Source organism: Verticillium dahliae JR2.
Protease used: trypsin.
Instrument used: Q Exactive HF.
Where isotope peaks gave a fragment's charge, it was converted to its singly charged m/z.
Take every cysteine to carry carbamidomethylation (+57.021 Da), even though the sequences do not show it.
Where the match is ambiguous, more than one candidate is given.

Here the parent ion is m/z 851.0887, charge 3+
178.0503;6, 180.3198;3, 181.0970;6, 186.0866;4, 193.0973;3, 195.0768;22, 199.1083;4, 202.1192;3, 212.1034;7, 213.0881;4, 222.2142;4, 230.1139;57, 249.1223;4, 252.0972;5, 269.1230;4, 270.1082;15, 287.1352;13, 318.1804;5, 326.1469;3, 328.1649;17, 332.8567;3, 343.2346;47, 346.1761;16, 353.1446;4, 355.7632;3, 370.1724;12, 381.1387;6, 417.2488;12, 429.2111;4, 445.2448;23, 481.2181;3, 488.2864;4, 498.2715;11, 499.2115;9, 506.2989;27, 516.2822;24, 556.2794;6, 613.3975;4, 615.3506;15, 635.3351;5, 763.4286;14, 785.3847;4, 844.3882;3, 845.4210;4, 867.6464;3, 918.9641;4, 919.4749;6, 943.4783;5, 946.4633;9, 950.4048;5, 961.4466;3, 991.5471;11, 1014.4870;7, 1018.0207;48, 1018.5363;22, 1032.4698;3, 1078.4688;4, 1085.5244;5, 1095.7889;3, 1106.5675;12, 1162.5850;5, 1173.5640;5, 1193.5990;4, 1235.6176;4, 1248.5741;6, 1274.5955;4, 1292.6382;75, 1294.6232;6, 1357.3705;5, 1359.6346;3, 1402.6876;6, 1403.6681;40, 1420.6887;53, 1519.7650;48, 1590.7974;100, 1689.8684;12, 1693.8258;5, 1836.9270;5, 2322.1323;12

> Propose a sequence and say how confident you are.
TQGTEPTFVAVQGEDEVKEYPVK
ID confidence: 99%

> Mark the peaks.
{"int(PT-H2O)": 181.0970, "int(QG)": 186.0866, "int(PT)": 199.1083, "a2": 202.1192, "b2-H2O": 212.1034, "b2-NH3": 213.0881, "b2": 230.1139, "int(TF)": 249.1223, "b3-H2O": 269.1230, "b3-NH3": 270.1082, "b3": 287.1352, "int(FVA)": 318.1804, "int(PTF-H2O)": 328.1649, "y3": 343.2346, "int(PTF)": 346.1761, "b4-H2O": 370.1724, "int(FVAV)": 417.2488, "int(PTFV)": 445.2448, "y4-H2O": 488.2864, "b5-H2O": 499.2115, "y4": 506.2989, "int(PTFVA)": 516.2822, "int(PTFVAV)": 615.3506, "y5": 635.3351, "y6": 763.4286, "b8-H2O": 844.3882, "precursor-NH3 3+": 845.4210, "y16 2+": 918.9641, "b9": 961.4466, "y8": 991.5471, "b10-H2O": 1014.4870, "y18 2+": 1018.0207, "y9": 1106.5675, "y10": 1235.6176, "y11": 1292.6382, "y12-H2O": 1402.6876, "y12-NH3": 1403.6681, "y12": 1420.6887, "y13": 1519.7650, "y14": 1590.7974, "y15": 1689.8684, "y16": 1836.9270, "y21": 2322.1323}

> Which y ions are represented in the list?
y3, y4, y5, y6, y8, y9, y10, y11, y12, y13, y14, y15, y16, y18 and y21.